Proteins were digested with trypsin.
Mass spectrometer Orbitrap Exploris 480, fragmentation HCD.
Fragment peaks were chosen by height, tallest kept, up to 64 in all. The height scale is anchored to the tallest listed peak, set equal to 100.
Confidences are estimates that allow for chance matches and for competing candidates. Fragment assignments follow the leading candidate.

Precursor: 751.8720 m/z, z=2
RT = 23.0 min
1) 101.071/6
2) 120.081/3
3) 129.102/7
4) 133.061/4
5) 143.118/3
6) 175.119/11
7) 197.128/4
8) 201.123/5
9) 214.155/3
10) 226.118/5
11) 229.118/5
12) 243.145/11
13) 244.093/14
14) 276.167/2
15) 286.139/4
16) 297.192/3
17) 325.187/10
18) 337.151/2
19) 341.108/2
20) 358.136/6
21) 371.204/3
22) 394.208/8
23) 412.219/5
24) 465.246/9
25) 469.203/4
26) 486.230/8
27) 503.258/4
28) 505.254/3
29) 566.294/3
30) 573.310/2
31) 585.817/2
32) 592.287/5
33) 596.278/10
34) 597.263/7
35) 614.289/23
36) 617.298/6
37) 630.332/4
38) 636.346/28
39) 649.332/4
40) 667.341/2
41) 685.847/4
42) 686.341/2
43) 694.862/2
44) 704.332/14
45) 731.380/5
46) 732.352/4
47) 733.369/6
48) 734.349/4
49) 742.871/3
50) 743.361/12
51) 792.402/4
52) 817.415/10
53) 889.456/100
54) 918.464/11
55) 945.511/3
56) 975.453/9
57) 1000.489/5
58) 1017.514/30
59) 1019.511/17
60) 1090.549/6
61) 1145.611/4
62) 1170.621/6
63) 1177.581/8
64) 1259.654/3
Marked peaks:
y1 +R	175.119
y4 +GC[+57.0215]L	505.254
y5 +S	592.287
y7 +SL	792.402
y8 +P	889.456
y9 +Q	1017.514
y10 +K	1145.611
y10^2+	573.310
y11 +N	1259.654
y11^2+	630.332
b2 +DQ	244.093
b3 +N	358.136
b4 +K	486.230
b5 +Q	614.289
y9-NH3	1000.489
y12-NH3^2+	685.847
b3-NH3	341.108
b4-NH3	469.203
b5-H2O	596.278
b5-NH3	597.263
parent-H2O^2+	742.871
parent-NH3^2+	743.361
int. SL	201.123
int. QP	226.118
int. NK	243.145
int. QNK	371.204
imm Q	101.071
Peptide candidates:
- DQNKQPSLSGC[+57.0215]LR (confidence 99%)
Elemental formula: C60H103N21O22S
Precursor mass error: -0.9 ppm
Matched intensity: 56%
Cleavages seen: 8 of 12
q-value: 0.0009
Order taken from the database: D1-Q2, S7-L8, G10-L12